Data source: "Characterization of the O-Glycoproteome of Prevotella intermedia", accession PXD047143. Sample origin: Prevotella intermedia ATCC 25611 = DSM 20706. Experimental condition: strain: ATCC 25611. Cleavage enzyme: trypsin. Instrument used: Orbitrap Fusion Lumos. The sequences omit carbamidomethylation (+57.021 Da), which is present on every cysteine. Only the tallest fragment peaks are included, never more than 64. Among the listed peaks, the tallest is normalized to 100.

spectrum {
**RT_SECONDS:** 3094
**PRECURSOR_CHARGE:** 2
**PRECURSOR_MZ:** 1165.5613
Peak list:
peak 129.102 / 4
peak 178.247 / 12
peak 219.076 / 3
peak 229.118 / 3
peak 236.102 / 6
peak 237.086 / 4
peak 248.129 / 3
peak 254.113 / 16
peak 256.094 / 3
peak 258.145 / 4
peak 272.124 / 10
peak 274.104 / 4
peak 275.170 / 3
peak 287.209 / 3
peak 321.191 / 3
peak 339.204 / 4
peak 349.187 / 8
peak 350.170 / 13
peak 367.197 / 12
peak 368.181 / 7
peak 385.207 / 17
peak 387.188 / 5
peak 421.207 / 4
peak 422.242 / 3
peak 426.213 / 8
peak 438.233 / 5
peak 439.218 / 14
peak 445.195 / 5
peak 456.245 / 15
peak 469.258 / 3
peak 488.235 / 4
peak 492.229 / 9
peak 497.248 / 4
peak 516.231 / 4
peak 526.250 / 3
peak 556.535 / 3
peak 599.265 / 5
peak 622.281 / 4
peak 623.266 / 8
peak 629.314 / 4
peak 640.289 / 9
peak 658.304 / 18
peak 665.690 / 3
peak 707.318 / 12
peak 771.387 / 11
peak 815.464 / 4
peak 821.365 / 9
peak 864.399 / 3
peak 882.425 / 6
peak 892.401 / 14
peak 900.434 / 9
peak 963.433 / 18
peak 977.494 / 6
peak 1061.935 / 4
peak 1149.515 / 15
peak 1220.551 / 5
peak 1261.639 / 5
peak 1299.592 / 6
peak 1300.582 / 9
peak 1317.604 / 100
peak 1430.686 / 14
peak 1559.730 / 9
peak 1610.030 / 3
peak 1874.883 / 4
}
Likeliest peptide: (ac)-QTLASDIEIPAWAANSQSEEK (90%)
Elemental formula: C100H156N26O38
Backbone bonds with an ion: 14 of 20
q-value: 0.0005
Precursor neutral mass: 2329.108 Da
Residues whose order the peaks leave open: Q1-T2, S5-D6, S16-Q17, S18-K21
Ion assignments:
y4+: 492.229
y6+: 707.318
y7+: 821.365
y8+: 892.401
y9+: 963.433
y10+: 1149.515
y11+: 1220.551
y12+: 1317.604
y13+: 1430.686
y14+: 1559.730
y17+: 1874.883
b2+: 272.124
b3+: 385.207
b4+: 456.245
b6+: 658.304
b7+: 771.387
b8+: 900.434
y1-H2O+: 129.102
y2-H2O+: 258.145
y3-H2O+: 387.188
y12-H2O+: 1299.592
y12-NH3+: 1300.582
b2-H2O+: 254.113
b3-H2O+: 367.197
b3-NH3+: 368.181
b4-H2O+: 438.233
b4-NH3+: 439.218
b5-NH3+: 526.250
b6-H2O+: 640.289
b8-H2O+: 882.425
internal-DI: 229.118
internal-ASD-H2O: 256.094
internal-ASD: 274.104
internal-PAWA: 426.213
internal-SDIE: 445.195
internal-PAWAA: 497.248